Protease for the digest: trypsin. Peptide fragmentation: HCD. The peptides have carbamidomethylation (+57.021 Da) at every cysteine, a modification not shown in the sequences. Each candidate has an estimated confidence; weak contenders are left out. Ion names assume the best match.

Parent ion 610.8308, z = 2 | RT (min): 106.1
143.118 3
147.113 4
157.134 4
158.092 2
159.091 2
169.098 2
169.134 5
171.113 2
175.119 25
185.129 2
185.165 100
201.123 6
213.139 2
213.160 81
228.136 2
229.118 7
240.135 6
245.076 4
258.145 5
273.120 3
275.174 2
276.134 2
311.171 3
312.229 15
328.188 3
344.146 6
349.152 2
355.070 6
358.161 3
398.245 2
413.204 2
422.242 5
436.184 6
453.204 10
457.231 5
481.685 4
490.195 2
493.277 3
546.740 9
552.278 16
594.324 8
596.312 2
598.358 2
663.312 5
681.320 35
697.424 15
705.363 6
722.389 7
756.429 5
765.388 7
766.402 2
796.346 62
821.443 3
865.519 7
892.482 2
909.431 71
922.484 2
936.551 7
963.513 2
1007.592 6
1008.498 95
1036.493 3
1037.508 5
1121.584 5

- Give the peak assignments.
  y1 +R at 175.119, y4 +VYD at 552.278, y5 +E at 681.320, y6 +D at 796.346, y7 +L at 909.431, y8 +V at 1008.498, y9 +I at 1121.584, b2 +VI at 213.160, b3 +V at 312.229, y1-NH3 at 158.092, y2-NH3 at 273.120, y3-NH3 at 436.184, y5-H2O at 663.312, a2 at 185.165, LD-CO internal at 201.123, LD internal at 229.118, DE internal at 245.076, VLD internal at 328.188, DEV internal at 344.146, LDE internal at 358.161, VLDE internal at 457.231

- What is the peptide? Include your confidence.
  VIVLDEVYDR [confident, 99%]

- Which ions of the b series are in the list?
  b2 and b3.

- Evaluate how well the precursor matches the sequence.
  The calculated m/z is 610.8297, so the error is +1.8 ppm.